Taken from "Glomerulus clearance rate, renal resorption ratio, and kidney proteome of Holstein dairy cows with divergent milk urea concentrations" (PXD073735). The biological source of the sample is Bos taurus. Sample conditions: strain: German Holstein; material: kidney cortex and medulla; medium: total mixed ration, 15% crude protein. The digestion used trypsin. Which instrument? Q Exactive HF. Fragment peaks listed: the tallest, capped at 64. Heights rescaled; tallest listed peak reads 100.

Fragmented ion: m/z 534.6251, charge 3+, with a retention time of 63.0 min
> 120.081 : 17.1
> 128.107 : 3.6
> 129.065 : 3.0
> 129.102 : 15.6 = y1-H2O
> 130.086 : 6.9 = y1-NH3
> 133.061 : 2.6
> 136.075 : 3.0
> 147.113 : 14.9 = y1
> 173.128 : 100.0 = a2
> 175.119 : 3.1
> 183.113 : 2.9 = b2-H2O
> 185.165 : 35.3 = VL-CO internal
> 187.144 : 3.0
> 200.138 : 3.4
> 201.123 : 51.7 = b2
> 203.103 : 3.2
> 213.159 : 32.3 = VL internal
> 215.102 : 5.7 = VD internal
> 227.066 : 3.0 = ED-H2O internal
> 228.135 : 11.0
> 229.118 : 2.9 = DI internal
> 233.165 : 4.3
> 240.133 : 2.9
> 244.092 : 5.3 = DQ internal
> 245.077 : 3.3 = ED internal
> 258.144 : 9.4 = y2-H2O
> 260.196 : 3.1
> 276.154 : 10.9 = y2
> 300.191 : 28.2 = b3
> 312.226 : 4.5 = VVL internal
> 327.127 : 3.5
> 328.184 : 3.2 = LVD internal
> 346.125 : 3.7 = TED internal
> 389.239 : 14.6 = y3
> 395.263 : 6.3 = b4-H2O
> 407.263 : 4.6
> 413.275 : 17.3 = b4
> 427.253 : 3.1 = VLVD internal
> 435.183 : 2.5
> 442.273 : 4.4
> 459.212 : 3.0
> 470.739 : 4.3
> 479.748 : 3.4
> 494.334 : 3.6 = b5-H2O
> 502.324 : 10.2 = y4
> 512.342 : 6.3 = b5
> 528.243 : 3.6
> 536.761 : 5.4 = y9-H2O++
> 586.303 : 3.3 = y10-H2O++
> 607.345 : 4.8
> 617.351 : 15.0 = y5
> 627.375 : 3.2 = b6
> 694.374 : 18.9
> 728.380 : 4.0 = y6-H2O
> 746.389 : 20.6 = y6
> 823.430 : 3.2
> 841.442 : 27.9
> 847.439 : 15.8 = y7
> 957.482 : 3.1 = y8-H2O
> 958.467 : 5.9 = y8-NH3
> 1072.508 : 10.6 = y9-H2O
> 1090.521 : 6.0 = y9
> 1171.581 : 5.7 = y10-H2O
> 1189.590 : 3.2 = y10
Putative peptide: TVVLVDQTEDILEK (99%)
PTMs: none | Monoisotopic mass: 1600.8560 Da | Error: -1.6 ppm | Share of listed intensity explained: 77% | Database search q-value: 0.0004 | Specificity: one end was not made by the enzyme | Order taken from the database: T1-V2